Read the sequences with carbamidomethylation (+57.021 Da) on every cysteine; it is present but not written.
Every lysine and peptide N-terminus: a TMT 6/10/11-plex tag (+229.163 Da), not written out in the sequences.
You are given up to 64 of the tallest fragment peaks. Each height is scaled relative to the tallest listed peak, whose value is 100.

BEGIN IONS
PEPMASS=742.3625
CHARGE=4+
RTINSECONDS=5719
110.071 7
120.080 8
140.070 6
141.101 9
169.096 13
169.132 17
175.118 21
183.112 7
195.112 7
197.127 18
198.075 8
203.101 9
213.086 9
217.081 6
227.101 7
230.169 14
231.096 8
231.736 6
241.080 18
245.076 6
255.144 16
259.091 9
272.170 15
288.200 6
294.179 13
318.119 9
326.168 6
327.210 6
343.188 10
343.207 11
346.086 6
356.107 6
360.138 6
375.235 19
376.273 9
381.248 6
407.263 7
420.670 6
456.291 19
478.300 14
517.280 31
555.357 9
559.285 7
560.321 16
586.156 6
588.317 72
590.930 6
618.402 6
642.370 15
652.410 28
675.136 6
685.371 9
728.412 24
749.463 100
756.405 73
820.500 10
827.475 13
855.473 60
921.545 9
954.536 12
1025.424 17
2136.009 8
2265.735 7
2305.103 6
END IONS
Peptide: GTEAPAVVTEEEDDDEETAPPVIAPR (prob. 0.99)
Modifications: only the fixed ones | Elemental formula: C123[13C]4H201N30[15N]O50 | Intensity explained: 80% | Bonds covered: 15 of 25 | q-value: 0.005 | Protein's organism: Homo sapiens
Fragment annotation:
- 749.463: y7
- 756.405: b6
- 588.317: b4
- 855.473: b7
- 517.280: b3
- 652.410: y6
- 728.412: a6
- 175.118: y1
- 456.291: y4
- 375.235: y7²⁺
- 241.080: int(EE-H2O)
- 197.127: int(PV)
- 169.132: int(PV-CO)
- 560.321: a4
- 255.144: y2-NH3
- 272.170: y2
- 478.300: int(PPVIA)
- 230.169: intact tag
- 827.475: a7
- 169.096: int(AP)
- 294.179: int(PPV)
- 954.536: b8
- 343.207: y3
- 820.500: y8
- 921.545: y9
- 213.086: int(TE-H2O)
- 555.357: y5
- 259.091: int(EE)
- 685.371: b5
- 141.101: int(AP-CO)
- 203.101: int(TE-CO)
- 231.096: int(TE)
- 195.112: int(PP)
- 407.263: int(PPVI)
- 381.248: int(PVIA)
- 245.076: int(ED)
- 360.138: int(TEE)
- 217.081: int(ED-CO)
- 346.086: int(DDD)

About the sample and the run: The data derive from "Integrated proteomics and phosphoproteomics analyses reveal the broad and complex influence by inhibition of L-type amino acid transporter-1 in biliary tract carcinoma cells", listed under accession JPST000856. Sample origin: Homo sapiens. Sample details: strain: KKU-100; material: biliary tract cancer cells; extract: whole proteome. Enzymatic digestion was performed using trypsin. Instrument: Q Exactive.